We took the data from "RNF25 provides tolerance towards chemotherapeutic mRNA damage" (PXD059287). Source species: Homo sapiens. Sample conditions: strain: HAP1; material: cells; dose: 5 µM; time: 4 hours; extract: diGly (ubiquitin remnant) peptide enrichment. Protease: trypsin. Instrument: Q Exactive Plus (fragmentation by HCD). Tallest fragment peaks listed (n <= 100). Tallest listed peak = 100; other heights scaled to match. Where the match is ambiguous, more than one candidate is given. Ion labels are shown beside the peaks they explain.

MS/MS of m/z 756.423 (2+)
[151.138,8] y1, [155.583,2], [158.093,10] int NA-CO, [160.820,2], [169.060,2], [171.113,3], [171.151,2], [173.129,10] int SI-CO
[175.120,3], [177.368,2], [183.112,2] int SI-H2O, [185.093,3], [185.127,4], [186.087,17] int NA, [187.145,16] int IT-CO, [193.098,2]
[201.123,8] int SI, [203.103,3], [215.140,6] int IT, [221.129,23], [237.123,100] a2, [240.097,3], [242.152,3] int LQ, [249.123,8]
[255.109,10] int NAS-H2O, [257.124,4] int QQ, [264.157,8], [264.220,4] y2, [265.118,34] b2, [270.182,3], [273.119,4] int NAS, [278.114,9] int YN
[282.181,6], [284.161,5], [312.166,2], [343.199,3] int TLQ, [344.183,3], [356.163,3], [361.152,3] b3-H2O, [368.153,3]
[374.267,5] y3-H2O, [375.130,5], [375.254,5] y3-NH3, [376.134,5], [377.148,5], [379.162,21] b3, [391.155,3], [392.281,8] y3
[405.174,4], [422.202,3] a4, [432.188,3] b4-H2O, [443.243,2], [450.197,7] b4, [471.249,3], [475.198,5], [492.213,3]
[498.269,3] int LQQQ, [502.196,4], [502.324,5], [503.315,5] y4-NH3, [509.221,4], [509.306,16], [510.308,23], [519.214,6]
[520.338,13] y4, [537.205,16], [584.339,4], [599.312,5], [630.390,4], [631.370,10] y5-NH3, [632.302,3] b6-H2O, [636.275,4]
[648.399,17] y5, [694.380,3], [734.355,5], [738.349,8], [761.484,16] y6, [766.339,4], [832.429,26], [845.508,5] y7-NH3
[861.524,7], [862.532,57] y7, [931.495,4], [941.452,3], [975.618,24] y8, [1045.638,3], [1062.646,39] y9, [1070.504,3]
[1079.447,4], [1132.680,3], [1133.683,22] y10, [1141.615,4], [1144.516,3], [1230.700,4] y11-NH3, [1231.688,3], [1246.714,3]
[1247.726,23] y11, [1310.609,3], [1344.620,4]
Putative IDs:
1) TYNASITLQQQLK[Label:2H(4)] (prob. 99%)
Mods: a SILAC label on K13
Molecular formula: C66H106[2H]4N18O22
Backbone bonds with an ion: 11 of 12
Protein match: DNA topoisomerase 1 (TOP1, P11387)
Location: 591-603
Residues the ladder does not order: T1-Y2